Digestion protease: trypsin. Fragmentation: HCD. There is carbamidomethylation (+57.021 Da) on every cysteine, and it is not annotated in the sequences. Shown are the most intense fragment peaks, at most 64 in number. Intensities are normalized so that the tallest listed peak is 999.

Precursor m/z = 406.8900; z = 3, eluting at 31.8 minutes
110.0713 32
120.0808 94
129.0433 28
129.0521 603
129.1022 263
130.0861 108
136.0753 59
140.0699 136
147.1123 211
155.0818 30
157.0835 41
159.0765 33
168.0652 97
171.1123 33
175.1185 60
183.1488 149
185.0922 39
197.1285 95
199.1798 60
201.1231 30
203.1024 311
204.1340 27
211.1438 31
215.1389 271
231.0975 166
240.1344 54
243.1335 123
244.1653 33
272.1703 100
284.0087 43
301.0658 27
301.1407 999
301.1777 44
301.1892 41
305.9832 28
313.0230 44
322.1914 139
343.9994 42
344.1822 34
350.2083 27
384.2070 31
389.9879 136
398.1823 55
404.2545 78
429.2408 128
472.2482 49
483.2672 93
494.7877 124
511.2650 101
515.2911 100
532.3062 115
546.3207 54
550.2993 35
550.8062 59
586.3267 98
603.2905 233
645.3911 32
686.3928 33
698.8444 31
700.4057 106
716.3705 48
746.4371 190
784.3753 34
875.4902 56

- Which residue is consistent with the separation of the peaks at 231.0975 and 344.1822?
  Observed 113.0847, residue mass 113.0841, matched to leucine or isoleucine (L/I).

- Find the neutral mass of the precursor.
  Computed: 1217.648 Da. Method: (m/z − 1.00728) × 3.

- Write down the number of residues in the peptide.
  It contains 10 residues.

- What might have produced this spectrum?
  1. TELETLQKQ[+0.9840]K (0.98)

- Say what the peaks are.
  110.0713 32 none
120.0808 94 none
129.0433 28 none
129.0521 603 none
129.1022 263 y1-18
130.0861 108 y1-17
136.0753 59 none
140.0699 136 none
147.1123 211 y1
155.0818 30 none
157.0835 41 none
159.0765 33 none
168.0652 97 none
171.1123 33 none
175.1185 60 none
183.1488 149 none
185.0922 39 none
197.1285 95 none
199.1798 60 none
201.1231 30 none
203.1024 311 a2
204.1340 27 none
211.1438 31 none
215.1389 271 none
231.0975 166 b2
240.1344 54 none
243.1335 123 none
244.1653 33 none
272.1703 100 none
284.0087 43 none
301.0658 27 none
301.1407 999 none
301.1777 44 none
301.1892 41 none
305.9832 28 none
313.0230 44 none
322.1914 139 none
343.9994 42 none
344.1822 34 b3
350.2083 27 none
384.2070 31 none
389.9879 136 none
398.1823 55 none
404.2545 78 y3
429.2408 128 y7-18^2
472.2482 49 none
483.2672 93 none
494.7877 124 y8^2
511.2650 101 none
515.2911 100 y4-17
532.3062 115 y4
546.3207 54 none
550.2993 35 y9-18^2
550.8062 59 y9-17^2
586.3267 98 none
603.2905 233 none
645.3911 32 y5
686.3928 33 none
698.8444 31 none
700.4057 106 none
716.3705 48 none
746.4371 190 y6
784.3753 34 none
875.4902 56 y7

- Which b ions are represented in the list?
  b2 and b3.